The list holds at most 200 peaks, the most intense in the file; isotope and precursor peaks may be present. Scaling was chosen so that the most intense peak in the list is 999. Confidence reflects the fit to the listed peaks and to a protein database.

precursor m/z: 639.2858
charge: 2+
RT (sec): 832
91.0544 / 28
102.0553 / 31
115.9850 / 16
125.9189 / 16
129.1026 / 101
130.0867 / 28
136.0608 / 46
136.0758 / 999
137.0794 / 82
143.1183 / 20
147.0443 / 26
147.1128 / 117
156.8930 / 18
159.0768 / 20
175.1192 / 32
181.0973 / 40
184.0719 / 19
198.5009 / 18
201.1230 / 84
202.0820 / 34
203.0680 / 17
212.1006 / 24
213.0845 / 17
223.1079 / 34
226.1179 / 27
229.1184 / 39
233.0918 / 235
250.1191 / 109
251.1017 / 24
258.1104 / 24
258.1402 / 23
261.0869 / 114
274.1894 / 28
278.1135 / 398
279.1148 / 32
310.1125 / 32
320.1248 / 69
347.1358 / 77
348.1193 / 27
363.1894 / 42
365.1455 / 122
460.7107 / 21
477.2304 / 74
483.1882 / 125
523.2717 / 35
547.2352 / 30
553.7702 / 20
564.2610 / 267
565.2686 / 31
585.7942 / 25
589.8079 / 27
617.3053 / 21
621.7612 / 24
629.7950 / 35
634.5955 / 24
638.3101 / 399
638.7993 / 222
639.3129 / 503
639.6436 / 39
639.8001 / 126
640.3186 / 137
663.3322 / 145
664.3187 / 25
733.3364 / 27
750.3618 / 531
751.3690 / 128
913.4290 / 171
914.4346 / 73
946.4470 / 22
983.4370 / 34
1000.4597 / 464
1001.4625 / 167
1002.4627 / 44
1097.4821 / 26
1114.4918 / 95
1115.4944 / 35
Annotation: immonium E = 102.0553; y1-H2O = 129.1026; y1-NH3 = 130.0867; immonium Y = 136.0758; immonium Y isotope = 137.0794; y1 = 147.1128; internal NS-H2O = 184.0719; internal NS = 202.0820; internal SY-CO = 223.1079; internal SY-H2O = 233.0918; a2 = 250.1191; internal SY = 251.1017; b2-NH3 = 261.0869; b2 = 278.1135; b2 isotope = 279.1148; b3-H2O = 347.1358; b3-NH3 = 348.1193; y3 = 363.1894; b3 = 365.1455; y4 = 477.2304; y5-NH3 = 547.2352; y5 = 564.2610; y5 isotope = 565.2686; y6 = 663.3322; y7-NH3 = 733.3364; y7 = 750.3618; y7 isotope = 751.3690; y8 = 913.4290; y8 isotope = 914.4346; y9-NH3 = 983.4370; y9 = 1000.4597; y9 isotope = 1001.4625; y9 2nd isotope = 1002.4627; y10-NH3 = 1097.4821; y10 = 1114.4918; y10 isotope = 1115.4944
Candidate peptides:
* YNSYSVSNSEK [0.99]
Mods: none
Chemical formula: C54H80N14O22
Cleavages seen: 9 of 10
Species: Homo sapiens

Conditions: Organism of origin: Homo sapiens. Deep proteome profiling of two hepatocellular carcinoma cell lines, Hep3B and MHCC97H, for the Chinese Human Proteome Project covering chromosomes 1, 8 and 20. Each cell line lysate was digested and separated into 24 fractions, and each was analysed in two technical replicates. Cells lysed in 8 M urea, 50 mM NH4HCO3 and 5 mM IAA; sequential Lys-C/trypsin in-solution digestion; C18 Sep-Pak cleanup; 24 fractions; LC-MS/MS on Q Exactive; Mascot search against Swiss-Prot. Experimental condition: run type: fraction series; strain: Hep3B; material: cells; health: hepatocellular carcinoma; method: Q Exactive, data-dependent LC-MS/MS; fraction: fraction 16. Precursor fragmentation: HCD.